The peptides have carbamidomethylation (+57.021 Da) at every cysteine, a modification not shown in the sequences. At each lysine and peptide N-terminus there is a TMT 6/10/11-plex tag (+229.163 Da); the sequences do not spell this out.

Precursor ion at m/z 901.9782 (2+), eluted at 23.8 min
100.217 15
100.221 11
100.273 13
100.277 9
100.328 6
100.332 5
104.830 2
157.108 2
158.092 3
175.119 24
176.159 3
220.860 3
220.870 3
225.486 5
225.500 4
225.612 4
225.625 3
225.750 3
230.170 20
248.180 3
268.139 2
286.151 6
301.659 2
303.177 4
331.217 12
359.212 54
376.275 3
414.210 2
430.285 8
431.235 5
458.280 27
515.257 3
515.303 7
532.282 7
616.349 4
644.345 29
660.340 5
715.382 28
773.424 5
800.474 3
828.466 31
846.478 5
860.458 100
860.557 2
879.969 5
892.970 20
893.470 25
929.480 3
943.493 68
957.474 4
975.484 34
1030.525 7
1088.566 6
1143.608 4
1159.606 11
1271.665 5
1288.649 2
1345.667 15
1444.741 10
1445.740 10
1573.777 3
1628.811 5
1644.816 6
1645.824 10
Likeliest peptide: EVGEAIN(+0.98)SIQTGAQR
Confidence: 0.99
Share of listed intensity explained: 82%
Backbone bonds with an ion: 13 of 14
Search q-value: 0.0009
Precursor neutral mass: 1801.942 Da
Order not shown by the fragments: G12-A13
Marked peaks:
y1 +R	175.119
y2 +Q	303.177
y4 +GA	431.235
y5 +T	532.282
y6 +Q	660.340
y7 +I	773.424
y8 +S	860.458
y9 +N(+0.98)	975.484
y10 +I	1088.566
y11 +A	1159.606
y12 +E	1288.649
y13 +G	1345.667
y14 +V	1444.741
b1 +E	359.212
b2 +V	458.280
b3 +G	515.303
b4 +E	644.345
b5 +A	715.382
b6 +I	828.466
b7 +N(+0.98)	943.493
b8 +S	1030.525
b9 +I	1143.608
b10 +Q	1271.665
y1-H2O	157.108
y1-NH3	158.092
y2-NH3	286.151
y4-NH3	414.210
y5-NH3	515.257
y9-H2O	957.474
a1	331.217
a2	430.285
a4	616.349
a6	800.474
precursor-H2O^2	892.970
whole tag	230.170
precursor-H2O^2+i	893.470
y14+i	1445.740

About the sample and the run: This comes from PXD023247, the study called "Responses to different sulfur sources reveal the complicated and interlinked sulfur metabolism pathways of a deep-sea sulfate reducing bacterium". Species of origin: Oceanidesulfovibrio marinus. Recorded for this sample: run type: fraction series; strain: CS1; material: cells. Digestion was done with trypsin. Instrument used: Q Exactive Plus. Fragmentation used: HCD.